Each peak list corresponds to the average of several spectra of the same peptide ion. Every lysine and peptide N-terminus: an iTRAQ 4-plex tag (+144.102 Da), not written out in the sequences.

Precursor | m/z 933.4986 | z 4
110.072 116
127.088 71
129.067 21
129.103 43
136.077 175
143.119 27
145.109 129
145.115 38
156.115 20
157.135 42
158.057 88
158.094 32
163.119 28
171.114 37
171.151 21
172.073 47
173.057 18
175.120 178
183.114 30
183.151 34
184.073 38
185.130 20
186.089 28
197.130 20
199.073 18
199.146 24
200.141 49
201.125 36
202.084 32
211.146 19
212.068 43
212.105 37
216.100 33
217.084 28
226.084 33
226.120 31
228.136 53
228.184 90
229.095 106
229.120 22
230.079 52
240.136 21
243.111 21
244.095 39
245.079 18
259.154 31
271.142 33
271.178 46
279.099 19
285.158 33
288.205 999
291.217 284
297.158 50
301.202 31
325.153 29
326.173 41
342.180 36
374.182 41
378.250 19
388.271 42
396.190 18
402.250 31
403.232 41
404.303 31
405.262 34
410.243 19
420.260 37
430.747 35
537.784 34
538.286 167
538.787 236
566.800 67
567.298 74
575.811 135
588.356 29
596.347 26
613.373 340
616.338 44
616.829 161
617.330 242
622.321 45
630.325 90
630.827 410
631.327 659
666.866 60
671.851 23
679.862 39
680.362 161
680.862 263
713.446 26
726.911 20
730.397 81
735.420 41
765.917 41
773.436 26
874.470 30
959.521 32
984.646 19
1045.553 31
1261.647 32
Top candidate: NNDKVTDGQVVAIGNGIYDENNQKVPIDLR 90%
Mods: only the fixed ones; Elemental formula: C152[13C]9H264N45[15N]3O53; Monoisotopic mass: 3729.9651 Da; Order not shown by the fragments: N2-D7, V11-N15, G16-I17, Y18-D19, E20-Q23, K24-V25, P26-I27
Fragment ions: y1 175.120, y2 288.205, y3 403.232, y5 613.373, y7 984.646, y11++ 735.420, y13++ 874.470, y15++ 959.521, b1 259.154, b7++ 538.286, b8++ 566.800, b9++ 630.827, b10++ 680.362, y1-NH3 158.094, y2-NH3 271.178, y5-NH3 596.347, y11-NH3++ 726.911, b9-NH3++ 622.321, b10-NH3++ 671.851, int. GNG 229.095, int. GQV 285.158, int. PID 326.173, int. IGNG 342.180, int. DKVT 588.356, imm. Y 136.077, cleaved tag 145.109, b8++ iso1 567.298, b10++ iso1 680.862

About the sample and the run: Sample: Plasmodium falciparum. Peptide fragmentation: HCD.